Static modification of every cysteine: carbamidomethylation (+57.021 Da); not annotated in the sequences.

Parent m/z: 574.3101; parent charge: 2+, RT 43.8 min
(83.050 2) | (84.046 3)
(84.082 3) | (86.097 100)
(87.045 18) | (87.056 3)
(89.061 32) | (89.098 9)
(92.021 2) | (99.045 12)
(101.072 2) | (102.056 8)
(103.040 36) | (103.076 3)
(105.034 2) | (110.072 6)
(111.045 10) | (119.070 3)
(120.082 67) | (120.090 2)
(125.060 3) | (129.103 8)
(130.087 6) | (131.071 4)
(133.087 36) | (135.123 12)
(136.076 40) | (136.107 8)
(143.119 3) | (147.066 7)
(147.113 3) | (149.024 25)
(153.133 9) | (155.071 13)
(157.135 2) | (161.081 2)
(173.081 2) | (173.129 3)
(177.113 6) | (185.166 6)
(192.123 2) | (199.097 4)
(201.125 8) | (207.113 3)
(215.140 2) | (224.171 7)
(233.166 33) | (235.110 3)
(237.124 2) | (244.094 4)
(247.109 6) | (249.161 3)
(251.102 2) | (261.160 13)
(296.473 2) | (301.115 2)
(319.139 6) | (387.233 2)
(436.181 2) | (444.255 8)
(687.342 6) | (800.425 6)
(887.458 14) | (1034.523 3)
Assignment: IFSLNEGYAK(+6.02) (0.95)
Formula: C47[13C]6H80N12O16 | Intensity explained: 55% | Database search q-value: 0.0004 | Protein's organism: Mus musculus
Labelled peaks:
153.133	y1
224.171	y2
387.233	y3
444.255	y4
687.342	y6
800.425	y7
887.458	y8
1034.523	y9
261.160	b2
135.123	y1-H2O
136.107	y1-NH3
233.166	a2
173.129	internal SL-CO
201.125	internal SL
207.113	internal FS-CO
235.110	internal FS
244.094	internal NE
301.115	internal NEG
84.046	imm(E-H2O)
86.097	imm(L/I)
87.056	imm(N)
102.056	imm(E)
120.082	imm(F)
136.076	imm(Y)

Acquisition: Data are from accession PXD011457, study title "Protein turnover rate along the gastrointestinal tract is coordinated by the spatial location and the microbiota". In terms of species, the sample is from Mus musculus. The peptides come from proteins digested with trypsin. How were the ions fragmented? By HCD.